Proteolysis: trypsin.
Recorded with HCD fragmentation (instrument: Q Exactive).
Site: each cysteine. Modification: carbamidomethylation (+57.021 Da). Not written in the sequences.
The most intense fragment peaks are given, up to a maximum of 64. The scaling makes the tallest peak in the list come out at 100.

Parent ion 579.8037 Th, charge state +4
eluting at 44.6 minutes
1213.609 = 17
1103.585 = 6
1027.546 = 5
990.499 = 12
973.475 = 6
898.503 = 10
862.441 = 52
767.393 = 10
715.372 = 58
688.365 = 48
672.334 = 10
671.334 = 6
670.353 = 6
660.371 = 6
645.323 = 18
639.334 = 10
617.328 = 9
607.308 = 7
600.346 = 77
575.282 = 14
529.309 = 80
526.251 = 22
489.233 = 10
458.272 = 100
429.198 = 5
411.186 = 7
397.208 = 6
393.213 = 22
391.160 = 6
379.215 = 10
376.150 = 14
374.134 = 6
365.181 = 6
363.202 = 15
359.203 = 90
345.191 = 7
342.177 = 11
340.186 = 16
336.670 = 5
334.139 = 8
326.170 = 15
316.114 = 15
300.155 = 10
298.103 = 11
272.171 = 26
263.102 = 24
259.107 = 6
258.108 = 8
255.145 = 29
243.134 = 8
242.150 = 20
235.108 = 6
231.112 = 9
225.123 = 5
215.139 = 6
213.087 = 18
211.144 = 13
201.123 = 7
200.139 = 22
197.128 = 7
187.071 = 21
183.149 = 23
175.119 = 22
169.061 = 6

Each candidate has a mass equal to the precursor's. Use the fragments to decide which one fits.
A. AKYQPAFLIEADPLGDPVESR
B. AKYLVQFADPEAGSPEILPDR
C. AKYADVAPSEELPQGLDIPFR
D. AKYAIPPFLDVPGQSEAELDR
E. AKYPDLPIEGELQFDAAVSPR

E, that is, AKYPDLPIEGELQFDAAVSPR.

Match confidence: 0.99
Peak annotations: int. EG-H2O at 169.061, y1 at 175.119, int. LP-CO at 183.149, int. EG at 187.071, b2 at 200.139, int. LP at 211.144, int. PD at 213.087, int. IE-CO at 215.139, int. IE-H2O at 225.123, int. FD-CO at 235.108, int. LQ at 242.150, int. IE at 243.134, y2-NH3 at 255.145, int. DAA at 258.108, int. FD at 263.102, y2 at 272.171, int. EGE-H2O at 298.103, int. IEG at 300.155, int. EGE at 316.114, int. PDL at 326.170, int. FDA at 334.139, int. PIE at 340.186, y3-NH3 at 342.177, b3-H2O at 345.191, y3 at 359.203, b3 at 363.202, int. YPD at 376.150, int. QFD at 391.160, b7²⁺ at 393.213, int. PIEG at 397.208, int. IEGE at 429.198, y4 at 458.272, int. YPDL at 489.233, int. PIEGE at 526.251, y5 at 529.309, b5 at 575.282, y6 at 600.346, b11²⁺ at 607.308, int. PIEGEL at 639.334, y12²⁺ at 645.323, a6 at 660.371, b6-H2O at 670.353, b6-NH3 at 671.334, b6 at 688.365, y7 at 715.372, y8 at 862.441, b8 at 898.503, y9-NH3 at 973.475, y9 at 990.499, b9 at 1027.546, y10 at 1103.585, b11 at 1213.609